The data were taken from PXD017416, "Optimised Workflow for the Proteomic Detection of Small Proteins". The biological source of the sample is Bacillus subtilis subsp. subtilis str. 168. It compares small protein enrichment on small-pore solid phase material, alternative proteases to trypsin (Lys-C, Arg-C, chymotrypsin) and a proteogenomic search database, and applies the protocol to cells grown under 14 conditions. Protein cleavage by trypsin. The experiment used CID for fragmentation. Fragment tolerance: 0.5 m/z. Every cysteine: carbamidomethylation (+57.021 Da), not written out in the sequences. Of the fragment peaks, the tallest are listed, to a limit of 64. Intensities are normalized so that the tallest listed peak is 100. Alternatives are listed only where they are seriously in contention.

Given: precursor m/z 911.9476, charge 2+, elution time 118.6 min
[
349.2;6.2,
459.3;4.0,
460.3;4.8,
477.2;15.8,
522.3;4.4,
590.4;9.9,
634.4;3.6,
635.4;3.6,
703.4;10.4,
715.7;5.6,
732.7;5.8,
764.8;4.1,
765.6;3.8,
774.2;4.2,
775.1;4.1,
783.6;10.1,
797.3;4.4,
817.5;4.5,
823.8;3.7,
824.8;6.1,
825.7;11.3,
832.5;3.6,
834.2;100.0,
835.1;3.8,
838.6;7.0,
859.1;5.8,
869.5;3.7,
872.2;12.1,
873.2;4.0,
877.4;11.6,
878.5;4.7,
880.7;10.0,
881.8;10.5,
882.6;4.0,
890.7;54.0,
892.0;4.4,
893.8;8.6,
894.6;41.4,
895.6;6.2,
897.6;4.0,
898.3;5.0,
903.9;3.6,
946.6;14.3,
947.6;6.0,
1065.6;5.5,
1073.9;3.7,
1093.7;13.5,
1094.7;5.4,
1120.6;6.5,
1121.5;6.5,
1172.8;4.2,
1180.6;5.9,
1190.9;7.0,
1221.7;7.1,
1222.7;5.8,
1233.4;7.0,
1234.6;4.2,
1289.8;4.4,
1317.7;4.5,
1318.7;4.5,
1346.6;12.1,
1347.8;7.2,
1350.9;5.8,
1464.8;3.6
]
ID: [Carbamyl]-ITTNEQFNELIQSDK, 85%
PTMs: carbamylation on the N-terminus
Formula: C77H123N21O30
Calculated mass: 1821.8745 Da
Precursor error: +3.4 ppm
Share of listed intensity explained: 47%
Bond coverage: 11 of 14
Source protein: Thioredoxin-like protein YdbP (ydbP, P96611)
Location: 4-18
Organism: Bacillus subtilis
Observed mass: 1821.881 Da
Fragment ions: 349.2 y3, 459.3 y4-H2O, 460.3 y4-NH3, 477.2 y4, 590.4 y5, 703.4 y6, 783.6 y13++, 832.5 y7, 834.2 y14++, 877.4 b7, 878.5 b7 iso1, 946.6 y8, 947.6 y8 iso1, 1093.7 y9, 1094.7 y9 iso1, 1120.6 b9, 1221.7 y10, 1222.7 y10 iso1, 1233.4 b10, 1234.6 b10 iso1, 1346.6 b11, 1347.8 b11 iso1, 1464.8 y12